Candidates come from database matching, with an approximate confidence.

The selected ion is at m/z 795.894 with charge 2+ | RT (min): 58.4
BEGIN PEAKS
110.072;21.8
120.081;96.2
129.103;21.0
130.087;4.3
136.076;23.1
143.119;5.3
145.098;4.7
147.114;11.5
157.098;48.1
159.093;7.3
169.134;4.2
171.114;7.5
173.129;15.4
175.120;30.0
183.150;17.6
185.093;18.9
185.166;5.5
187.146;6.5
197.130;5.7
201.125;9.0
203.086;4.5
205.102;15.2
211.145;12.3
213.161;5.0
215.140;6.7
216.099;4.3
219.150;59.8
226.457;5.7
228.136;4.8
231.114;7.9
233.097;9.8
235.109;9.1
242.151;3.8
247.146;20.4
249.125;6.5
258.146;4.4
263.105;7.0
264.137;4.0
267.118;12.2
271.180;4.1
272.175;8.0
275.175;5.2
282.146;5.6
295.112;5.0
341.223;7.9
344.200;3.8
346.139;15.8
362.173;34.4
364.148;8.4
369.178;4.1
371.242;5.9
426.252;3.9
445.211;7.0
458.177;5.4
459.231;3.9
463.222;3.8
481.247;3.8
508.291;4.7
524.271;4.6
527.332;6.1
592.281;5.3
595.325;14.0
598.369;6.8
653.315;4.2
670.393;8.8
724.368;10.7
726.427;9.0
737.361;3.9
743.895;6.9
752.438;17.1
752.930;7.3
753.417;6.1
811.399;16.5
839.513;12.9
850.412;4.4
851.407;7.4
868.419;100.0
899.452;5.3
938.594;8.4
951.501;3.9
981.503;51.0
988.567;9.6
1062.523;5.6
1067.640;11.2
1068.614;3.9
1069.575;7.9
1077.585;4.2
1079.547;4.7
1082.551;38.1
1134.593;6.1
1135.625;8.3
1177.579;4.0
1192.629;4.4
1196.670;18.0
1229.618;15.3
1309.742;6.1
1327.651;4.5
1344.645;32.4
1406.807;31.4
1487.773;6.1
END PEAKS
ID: FVDFTIGSESGYIR (very high)
Elemental formula: C73H107N17O23
Calculated monoisotopic mass: 1589.7726 Da
Explained intensity: 50%
Backbone bonds with an ion: 10 of 13
Residues the ladder does not order: F1-V2, G11-I13
Peak labels: 120.081 = imm F; 136.076 = imm Y; 143.119 = IG-CO internal; 171.114 = IG internal; 175.120 = y1; 187.146 = TI-CO internal; 197.130 = TI-H2O internal; 215.140 = TI internal; 219.150 = a2; 231.114 = FT-H2O internal; 235.109 = DF-CO internal; 247.146 = b2; 249.125 = FT internal; 258.146 = IGS internal; 263.105 = DF internal; 271.180 = y2-NH3; 362.173 = b3; 463.222 = VDFT internal; 508.291 = y4; 592.281 = b5-H2O; 595.325 = y5; 724.368 = y6; 811.399 = y7; 850.412 = y8-H2O; 868.419 = y8; 981.503 = y9; 1082.551 = y10; 1229.618 = y11; 1344.645 = y12
Further peaks fit a co-eluting peptide: SPPIEEVIQAGVVPR (2+), giving 185.093 = b2; 272.175 = y2; 282.146 = b3; 371.242 = y3; 524.271 = b5; 527.332 = y5; 598.369 = y6; 653.315 = b6; 726.427 = y7; 839.513 = y8; 1196.670 = y11; 1406.807 = y13

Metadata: Enzymatic digestion was performed using trypsin. Fragmentation technique: HCD.